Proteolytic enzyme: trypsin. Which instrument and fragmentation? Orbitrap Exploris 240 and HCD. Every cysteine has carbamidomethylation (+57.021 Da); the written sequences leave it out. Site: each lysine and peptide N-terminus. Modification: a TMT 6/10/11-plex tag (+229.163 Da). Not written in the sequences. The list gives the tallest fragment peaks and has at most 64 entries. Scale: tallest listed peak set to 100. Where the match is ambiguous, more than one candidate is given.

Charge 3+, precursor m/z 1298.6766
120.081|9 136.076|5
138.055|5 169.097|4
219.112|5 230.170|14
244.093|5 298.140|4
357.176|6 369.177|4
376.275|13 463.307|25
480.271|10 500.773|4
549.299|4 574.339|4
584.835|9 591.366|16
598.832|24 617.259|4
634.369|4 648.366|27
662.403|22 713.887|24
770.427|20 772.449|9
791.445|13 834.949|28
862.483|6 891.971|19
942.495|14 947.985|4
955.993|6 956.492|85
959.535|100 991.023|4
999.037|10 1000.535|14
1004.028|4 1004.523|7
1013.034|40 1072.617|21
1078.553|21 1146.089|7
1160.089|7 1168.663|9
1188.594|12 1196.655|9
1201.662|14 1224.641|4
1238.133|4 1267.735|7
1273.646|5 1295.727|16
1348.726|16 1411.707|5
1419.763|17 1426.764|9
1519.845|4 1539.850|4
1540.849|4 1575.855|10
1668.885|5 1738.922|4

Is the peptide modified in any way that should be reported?
No modifications to list.

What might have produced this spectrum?
SAIRDNNPVVMLENELMYGVAFELPAEAQSK
How sure: 0.99

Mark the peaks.
immonium F (120.081) | immonium Y (136.076) | int. PA (169.097) | int. AF (219.112) | cleaved tag (230.170) | int. EN (244.093) | int. PAE (298.140) | int. LEN (357.176) | int. PAEA (369.177) | y1 (376.275) | y2 (463.307) | y7++ (480.271) | b7++ (500.773) | b8++ (549.299) | y3-NH3 (574.339) | y3 (591.366) | b9++ (598.832) | b10++ (648.366) | y4 (662.403) | b11++ (713.887) | b12++ (770.427) | b5 (772.449) | y5 (791.445) | b13++ (834.949) | y6 (862.483) | b14++ (891.971) | b15-NH3++ (947.985) | b15++ (956.492) | y7 (959.535) | b7 (1000.535) | b16-H2O++ (1004.028) | b16-NH3++ (1004.523) | b16++ (1013.034) | y8 (1072.617) | b17++ (1078.553) | b18++ (1160.089) | a9 (1168.663) | b19++ (1188.594) | b9 (1196.655) | y9 (1201.662) | b20++ (1238.133) | a10 (1267.735) | b21++ (1273.646) | b10 (1295.727) | y10 (1348.726) | b23++ (1411.707) | y11 (1419.763) | b11 (1426.764) | b12 (1539.850) | b12 isotope (1540.849) | y13 (1575.855) | b13 (1668.885) | y14 (1738.922)

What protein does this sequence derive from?
Pyruvate dehydrogenase E1 component subunit beta, mitochondrial (Pdhb, Q9D051), residues 189 to 219.

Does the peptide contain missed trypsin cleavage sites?
1, namely after R4.

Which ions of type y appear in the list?
y1, y2, y3, y4, y5, y6, y7, y8, y9, y10, y11, y13 and y14.